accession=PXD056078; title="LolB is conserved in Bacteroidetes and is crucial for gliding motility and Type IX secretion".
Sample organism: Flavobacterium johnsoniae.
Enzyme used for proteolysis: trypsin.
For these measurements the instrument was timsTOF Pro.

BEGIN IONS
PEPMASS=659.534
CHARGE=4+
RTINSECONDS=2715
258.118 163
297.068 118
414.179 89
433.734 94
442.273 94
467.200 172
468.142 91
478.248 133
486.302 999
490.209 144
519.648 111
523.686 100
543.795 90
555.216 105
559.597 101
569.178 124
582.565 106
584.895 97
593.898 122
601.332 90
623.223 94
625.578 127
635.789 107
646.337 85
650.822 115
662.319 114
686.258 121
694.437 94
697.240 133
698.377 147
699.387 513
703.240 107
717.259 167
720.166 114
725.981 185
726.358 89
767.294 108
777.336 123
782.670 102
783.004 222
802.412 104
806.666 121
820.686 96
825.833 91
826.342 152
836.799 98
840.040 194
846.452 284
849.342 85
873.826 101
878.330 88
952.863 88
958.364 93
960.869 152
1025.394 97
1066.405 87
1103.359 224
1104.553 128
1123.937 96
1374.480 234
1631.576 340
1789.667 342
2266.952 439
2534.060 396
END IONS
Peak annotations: 486.302 = y4, 601.332 = y5 +D, 698.377 = y6 +P, 777.336 = y20^3+, 826.342 = y21^3+ +M[Oxidation], 2534.060 = y22 +G, 569.178 = b11^2+, 767.294 = b14^2+ +PWL, 1123.937 = b20^2+, 960.869 = b17-NH3^2+, 1066.405 = b19-H2O^2+
Best candidate: TGM[Oxidation]GDGQHANNPWLQEFPDPITR with a calcium ion in place of two protons (+37.947 Da) (unlocalised)
Reliability: very weak, 25%
Close rivals: TGMGDGQH[Oxidation]ANNPWLQEFPDPITR with a calcium ion in place of two protons (+37.947 Da) (unlocalised) [very weak, 10%]; TGMGDGQHANNPW[Oxidation]LQEFPDPITR with a calcium ion in place of two protons (+37.947 Da) (unlocalised) [very weak, 5%]
The fragments leave the site open.
Precursor neutral mass: 2634.107 Da